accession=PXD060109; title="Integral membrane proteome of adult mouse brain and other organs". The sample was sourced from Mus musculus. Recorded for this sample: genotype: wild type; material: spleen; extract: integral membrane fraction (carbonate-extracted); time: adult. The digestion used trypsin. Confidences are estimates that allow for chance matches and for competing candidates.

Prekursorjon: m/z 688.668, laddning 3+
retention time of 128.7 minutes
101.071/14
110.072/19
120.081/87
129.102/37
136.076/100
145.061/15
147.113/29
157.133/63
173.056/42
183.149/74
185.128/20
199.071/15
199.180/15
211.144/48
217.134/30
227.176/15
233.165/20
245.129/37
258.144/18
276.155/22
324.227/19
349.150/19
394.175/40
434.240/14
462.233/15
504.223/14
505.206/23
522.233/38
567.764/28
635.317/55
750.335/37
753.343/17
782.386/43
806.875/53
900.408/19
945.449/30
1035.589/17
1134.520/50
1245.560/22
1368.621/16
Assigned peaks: [(147.11, "y1"), (394.18, "y3"), (522.23, "y4"), (635.32, "y5"), (782.39, "y6"), (945.45, "y7"), (1245.56, "y10"), (185.13, "b2"), (462.23, "b5"), (129.10, "y1-H2O"), (504.22, "y4-H2O"), (505.21, "y4-NH3"), (157.13, "a2"), (434.24, "a5"), (145.06, "int. N(+0.98)G-CO"), (173.06, "int. N(+0.98)G"), (217.13, "int. PF-CO"), (245.13, "int. PF"), (349.15, "int. GQY"), (101.07, "immonium Q"), (120.08, "immonium F"), (136.08, "immonium Y")]
Candidates: {"AIGGYPFLN(+0.98)GQYFIQC(+57.02)SK": "very likely"}
PTMs: deamidation on N9 and carbamidomethylation on C16
Molecular formula: C96H138N22O27S
Matched intensity: 61%
Bonds covered: 9 of 17
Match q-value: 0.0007
Stretches of unproven order: A1-I2, G3-Y5, P6-L8, N9-Q11, C16-S17